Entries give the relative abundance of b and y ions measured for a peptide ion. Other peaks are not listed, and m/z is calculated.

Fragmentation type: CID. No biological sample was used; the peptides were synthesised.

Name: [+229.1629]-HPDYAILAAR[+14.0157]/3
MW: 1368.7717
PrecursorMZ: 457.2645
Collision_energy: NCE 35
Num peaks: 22
189.135 3 y1
222.650 1 y4++
260.172 6 y2
279.192 3 y5++
290.158 24 b3++
331.209 35 y3
367.229 25 b1
371.690 43 b4++
396.242 1 y7++
407.208 100 b5++
444.293 53 y4
464.282 31 b2
502.282 35 y9++
520.292 13 b7++
555.811 3 b8++
557.377 31 y5
579.309 7 b3
628.414 14 y6
742.372 3 b4
791.477 8 y7
813.409 18 b5
926.493 4 b6

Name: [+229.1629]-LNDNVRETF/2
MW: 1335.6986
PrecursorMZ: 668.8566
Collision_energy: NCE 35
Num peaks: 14
267.134 3 y2
343.254 10 b1
457.297 9 b2
471.272 27 b6++
535.793 12 b7++
552.278 3 y4
572.324 100 b3
586.317 31 b8++
651.346 10 y5
686.367 13 b4
765.389 77 y6
785.435 15 b5
880.416 4 y7
994.459 16 y8

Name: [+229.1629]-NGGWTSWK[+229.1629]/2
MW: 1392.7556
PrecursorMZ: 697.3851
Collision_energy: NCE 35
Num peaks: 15
344.213 51 b1
375.721 3 y4++
376.276 73 y1
401.235 27 b2
458.256 46 b3
562.355 63 y2
644.335 68 b4
649.387 87 y3
745.383 49 b5
750.435 100 y4
832.415 50 b6
936.514 32 y5
993.536 29 y6
1018.494 27 b7
1050.557 70 y7

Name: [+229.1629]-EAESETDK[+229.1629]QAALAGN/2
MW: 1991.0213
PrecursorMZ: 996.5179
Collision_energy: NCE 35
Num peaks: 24
359.213 6 b1
430.250 1 b2
559.292 19 b3
646.325 4 b4
674.853 3 b8++
738.883 20 b9++
774.401 35 b10++
775.367 12 b5
809.920 76 b11++
817.415 3 y14++
866.462 100 b12++
876.415 11 b6
901.980 86 b13++
930.491 47 b14++
991.442 1 b7
1116.621 1 y9
1217.669 3 y10
1346.711 1 y11
1348.700 3 b8
1433.743 3 y12
1476.758 3 b9
1547.795 2 b10
1562.786 1 y13
1618.832 2 b11

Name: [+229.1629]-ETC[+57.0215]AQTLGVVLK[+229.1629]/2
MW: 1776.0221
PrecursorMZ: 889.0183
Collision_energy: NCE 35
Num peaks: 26
359.213 14 b1
376.276 73 y1
460.260 30 b2
489.360 34 y2
543.858 3 y8++
579.376 1 y9++
588.428 33 y3
620.291 13 b3
659.392 13 y10++
687.497 13 y4
691.328 16 b4
709.916 12 y11++
744.518 46 y5
819.387 25 b5
857.602 100 y6
920.435 18 b6
958.650 23 y7
1033.519 22 b7
1086.708 14 y8
1090.540 20 b8
1157.745 7 y9
1189.608 32 b9
1288.677 32 b10
1317.776 10 y10
1401.761 23 b11
1418.824 33 y11

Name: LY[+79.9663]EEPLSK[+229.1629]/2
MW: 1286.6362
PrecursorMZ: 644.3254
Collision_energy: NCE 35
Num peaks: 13
357.121 18 b2
376.276 17 y1
463.308 17 y2
486.164 14 b3
576.392 4 y3
587.783 7 y7++
615.206 80 b4
673.445 100 y4
712.259 2 b5
802.487 12 y5
825.343 9 b6
912.375 8 b7
931.530 15 y6

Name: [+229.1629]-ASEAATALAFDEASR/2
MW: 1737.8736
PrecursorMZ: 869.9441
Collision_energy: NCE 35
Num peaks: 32
301.207 21 b1
333.188 21 y3
388.239 25 b2
454.727 2 y8++
462.231 95 y4
490.246 7 y9++
517.282 72 b3
540.770 2 y10++
576.288 2 y11++
577.258 10 y5
588.319 36 b4
611.807 5 y12++
659.356 41 b5
719.844 6 y14++
724.326 23 y6
760.404 36 b6
795.363 48 y7
831.441 68 b7
908.447 23 y8
944.525 48 b8
979.484 32 y9
1015.562 51 b9
1080.532 49 y10
1151.569 33 y11
1162.631 24 b10
1222.606 84 y12
1277.657 100 b11
1351.649 18 y13
1406.700 15 b12
1438.681 36 y14
1477.737 7 b13
1564.769 16 b14

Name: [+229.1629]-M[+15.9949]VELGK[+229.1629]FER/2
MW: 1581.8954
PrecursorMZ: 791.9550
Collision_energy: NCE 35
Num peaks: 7
377.206 25 b1
605.317 50 b3
865.509 50 y5
978.593 100 y6
1107.636 50 y7
1206.704 50 y8
1408.791 50 b8